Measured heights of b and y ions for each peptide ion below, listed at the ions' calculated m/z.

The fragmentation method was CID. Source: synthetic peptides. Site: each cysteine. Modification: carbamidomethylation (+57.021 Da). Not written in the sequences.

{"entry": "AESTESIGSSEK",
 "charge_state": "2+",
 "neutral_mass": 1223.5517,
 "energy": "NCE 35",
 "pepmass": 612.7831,
 "mzs": [201.087,276.155,288.119,363.187,389.167,450.219,507.241,512.743,518.209,577.265,605.241,620.325,707.357,718.325,775.347,836.400,862.379,937.447,949.411,1024.479,1078.453],
 "intensities": [0.200,0.030,0.070,0.140,0.030,0.280,0.750,0.270,0.180,0.090,0.060,0.160,0.580,0.170,0.100,0.340,0.060,0.230,0.030,1.000,0.060],
 "annotation": ["b2","y2","b3","y3","b4","y4","y5","y10^2","b5","y11^2","b6","y6","y7","b7","b8","y8","b9","y9","b10","y10","b11"]}

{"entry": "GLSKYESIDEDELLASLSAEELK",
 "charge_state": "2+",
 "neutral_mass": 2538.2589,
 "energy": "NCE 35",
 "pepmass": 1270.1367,
 "mzs": [386.240,389.239,518.282,549.303,587.340,589.319,651.861,676.351,678.346,683.804,709.375,740.346,765.378,789.435,796.888,831.409,832.407,875.923,876.467,878.462,887.951,931.467,932.465,947.504,975.981,993.489,995.989,1011.499,1060.589,1076.021,1077.520,1122.531,1140.542,1141.568,1173.672,1185.084,1197.084,1237.558,1241.626,1302.715,1366.601,1417.742,1479.685,1546.785,1592.769,1661.812,1663.806,1750.838,1774.896,1861.928,1863.922,1950.954,1990.970],
 "intensities": [0.024,0.035,0.071,0.153,0.059,0.082,0.024,0.435,0.224,0.035,0.024,0.024,0.094,0.259,0.035,0.035,0.059,0.059,1.000,0.376,0.047,0.106,0.071,0.871,0.141,0.565,0.094,0.082,0.529,0.247,0.106,0.247,0.118,0.259,0.306,0.329,0.118,0.824,0.071,0.541,0.200,0.282,0.400,0.624,0.435,0.788,0.647,0.188,0.153,0.388,0.271,0.024,0.118],
 "annotation": ["b4","y3","y4","b5","y11^2","y5","y12^2","y6","b6","b12^2","y13^2","b13^2","b7","y7","b14^2","y15^2","b15^2","b16^2","y8","b8","y16^2","y17^2","b17^2","y9","b18^2","b9","y18^2","b19^2","y10","b20^2","y19^2","b10","b21^2","y20^2","y11","y21^2","b22^2","b11","y22^2","y12","b12","y13","b13","y14","b14","y15","b15","b16","y16","y17","b17","b18","y18"]}

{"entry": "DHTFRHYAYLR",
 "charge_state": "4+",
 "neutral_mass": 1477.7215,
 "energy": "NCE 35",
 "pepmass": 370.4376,
 "mzs": [175.119,226.137,253.093,265.461,288.203,319.816,329.159,343.495,354.141,397.688,409.552,411.716,451.266,455.239,479.220,501.209,514.738,522.303,596.270],
 "intensities": [0.225,0.075,0.075,0.050,0.300,0.200,0.050,0.825,0.050,0.725,0.275,0.350,1.000,0.100,0.475,0.050,0.175,0.200,0.025],
 "annotation": ["y1","y3^2","b2","b6^3","y2","b7^3","b5^2","b8^3","b3","b6^2","y9^3","y6^2","y3","y10^3","b7^2","b4","b8^2","y4","b9^2"]}

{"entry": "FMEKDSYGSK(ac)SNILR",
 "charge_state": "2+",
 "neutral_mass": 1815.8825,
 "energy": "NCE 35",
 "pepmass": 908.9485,
 "mzs": [279.116,288.203,401.287,408.159,515.330,523.218,536.254,540.296,602.362,608.271,641.325,651.281,651.787,705.373,708.809,738.313,769.894,772.468,835.414,859.500,901.376,916.521,958.398,1045.430,1079.584,1166.616,1215.535,1281.643,1302.567,1409.738,1416.610,1529.694,1538.781,1642.778],
 "intensities": [0.030,0.040,0.030,0.070,0.080,0.020,0.070,0.010,0.310,0.010,0.020,0.310,0.060,0.490,0.030,0.130,0.380,0.180,0.230,0.250,0.110,0.760,0.090,0.070,0.460,0.860,0.110,1.000,0.050,0.100,0.060,0.060,0.070,0.120],
 "annotation": ["b2","y2","y3","b3","y4","b9^2","b4","y9^2","y5","b10^2","y11^2","b5","b11^2","y12^2","b12^2","b6","y13^2","y6","y14^2","y7","b7","y8","b8","b9","y9","y10","b10","y11","b11","y12","b12","b13","y13","b14"]}

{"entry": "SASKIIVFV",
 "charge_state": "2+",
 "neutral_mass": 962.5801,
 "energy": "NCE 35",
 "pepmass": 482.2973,
 "mzs": [159.076,265.155,350.224,364.223,374.203,423.758,487.287,590.391,600.372,699.440,718.486,805.518,846.508],
 "intensities": [0.060,0.810,0.020,0.260,0.060,0.660,0.020,0.020,0.450,1.000,0.030,0.290,0.590],
 "annotation": ["b2","y2","b7^2","y3","b4","b8^2","b5","y5","b6","b7","y6","y7","b8"]}

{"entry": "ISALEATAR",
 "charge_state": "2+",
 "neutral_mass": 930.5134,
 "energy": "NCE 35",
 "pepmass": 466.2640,
 "mzs": [175.119,201.123,209.624,246.156,272.160,347.204,366.206,385.245,409.722,418.241,514.287,547.283,585.324,660.367,686.372,731.405,757.409,818.437],
 "intensities": [0.020,0.280,0.030,0.090,0.170,0.190,0.100,0.240,0.020,0.490,0.170,0.790,0.080,0.390,0.030,1.000,0.020,0.260],
 "annotation": ["y1","b2","y4^2","y2","b3","y3","y7^2","b4","y8^2","y4","b5","y5","b6","y6","b7","y7","b8","y8"]}

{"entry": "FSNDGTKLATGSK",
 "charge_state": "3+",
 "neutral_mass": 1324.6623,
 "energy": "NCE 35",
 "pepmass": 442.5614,
 "mzs": [147.113,196.611,234.145,235.108,288.671,291.166,349.151,352.719,375.674,392.214,403.243,432.217,463.251,464.178,467.735,489.267,518.259,521.199,546.770,576.335,590.286,622.247,750.342,863.426,934.463],
 "intensities": [0.030,0.040,0.040,0.280,0.110,0.240,0.020,0.120,0.260,0.810,0.040,0.190,1.000,0.230,0.110,0.270,0.100,0.020,0.720,0.700,0.570,0.040,0.100,0.040,0.010],
 "annotation": ["y1","y4^2","y2","b2","y6^2","y3","b3","y7^2","b7^2","y4","y8^2","b8^2","y5","b4","b9^2","y10^2","b10^2","b5","b11^2","y6","b12^2","b6","b7","b8","b9"]}

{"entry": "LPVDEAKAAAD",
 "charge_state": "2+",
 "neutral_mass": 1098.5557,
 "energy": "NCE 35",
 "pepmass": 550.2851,
 "mzs": [205.082,211.144,310.213,347.156,377.211,412.729,425.239,445.217,448.248,475.251,483.766,493.743,554.282,625.319,675.331,753.414,790.358,824.451,889.426,895.488,966.525,986.479],
 "intensities": [0.040,0.060,0.050,0.030,0.020,0.030,0.070,0.030,0.080,0.190,0.100,1.000,0.010,0.080,0.120,0.060,0.310,0.050,0.260,0.110,0.040,0.040],
 "annotation": ["y2","b2","b3","y4","b7^2","b8^2","b4","y9^2","b9^2","y5","b10^2","y10^2","b5","b6","y7","b7","y8","b8","y9","b9","b10","y10"]}

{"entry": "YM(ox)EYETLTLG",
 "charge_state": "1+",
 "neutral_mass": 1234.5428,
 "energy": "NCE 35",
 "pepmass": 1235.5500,
 "mzs": [440.149,603.212,732.255,833.302,946.386,1047.434,1160.518],
 "intensities": [0.030,0.030,0.075,0.060,0.418,0.284,1.000],
 "annotation": ["b3","b4","b5","b6","b7","b8","b9"]}

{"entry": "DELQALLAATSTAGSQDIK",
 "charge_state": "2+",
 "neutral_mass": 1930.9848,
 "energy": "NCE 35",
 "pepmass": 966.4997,
 "mzs": [358.161,375.224,486.219,503.282,539.772,557.257,590.314,647.336,670.341,718.373,723.894,783.425,787.923,819.421,844.465,854.462,906.453,908.986,925.499,1007.500,1026.547,1078.537,1113.579,1149.575,1214.626,1262.659,1285.663,1342.685,1375.743,1429.717,1446.780,1557.776,1672.802,1785.886],
 "intensities": [0.020,0.100,0.030,0.090,0.010,0.030,0.400,1.000,0.150,0.540,0.010,0.370,0.010,0.460,0.020,0.440,0.590,0.030,0.520,0.570,0.670,0.620,0.090,0.600,0.060,0.260,0.160,0.320,0.060,0.120,0.050,0.130,0.070,0.240],
 "annotation": ["b3","y3","b4","y4","y11^2","b5","y5","y6","b6","y7","y15^2","b7","y16^2","y8","y17^2","b8","y9","y18^2","b9","y10","b10","y11","b11","y12","b12","y13","b13","b14","y14","b15","y15","b16","b17","b18"]}

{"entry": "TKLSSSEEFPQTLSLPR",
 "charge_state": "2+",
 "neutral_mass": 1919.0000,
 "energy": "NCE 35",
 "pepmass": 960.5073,
 "mzs": [272.172,343.234,385.256,430.266,472.288,517.298,585.372,604.330,617.801,658.846,668.325,686.420,733.373,745.878,768.383,814.478,845.936,862.415,873.451,909.983,911.531,1009.484,1058.599,1106.536,1187.642,1234.595,1316.684,1335.643,1403.717,1448.727,1490.749,1535.759,1577.781,1648.843,1690.865],
 "intensities": [0.030,0.040,0.040,0.030,0.170,0.020,0.090,0.030,0.020,0.010,0.020,0.100,0.080,0.010,0.020,0.060,0.030,0.170,0.010,0.030,1.000,0.400,0.410,0.020,0.220,0.050,0.120,0.050,0.140,0.130,0.110,0.040,0.180,0.120,0.110],
 "annotation": ["y2","b3","y3","b4","y4","b5","y5","b6","b11^2","y11^2","b12^2","y6","b7","y13^2","b14^2","y7","y15^2","b8","b16^2","y16^2","y8","b9","y9","b10","y10","b11","y11","b12","y12","b13","y13","b14","y14","b15","y15"]}

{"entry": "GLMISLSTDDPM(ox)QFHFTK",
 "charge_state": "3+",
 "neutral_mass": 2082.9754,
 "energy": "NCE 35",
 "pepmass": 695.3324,
 "mzs": [302.153,415.237,502.269,526.255,532.288,583.769,615.353,641.282,679.356,735.322,791.864,803.433,835.380,891.922,918.460,957.442,1033.487,1051.503],
 "intensities": [0.080,0.070,0.060,0.140,0.020,0.090,0.100,0.120,0.020,0.530,0.320,0.020,1.000,0.510,0.010,0.280,0.010,0.030],
 "annotation": ["b3","b4","b5","y8^2","y4","y9^2","b6","y10^2","y5","y12^2","y13^2","b8","y14^2","y15^2","b9","y16^2","b10","y8"]}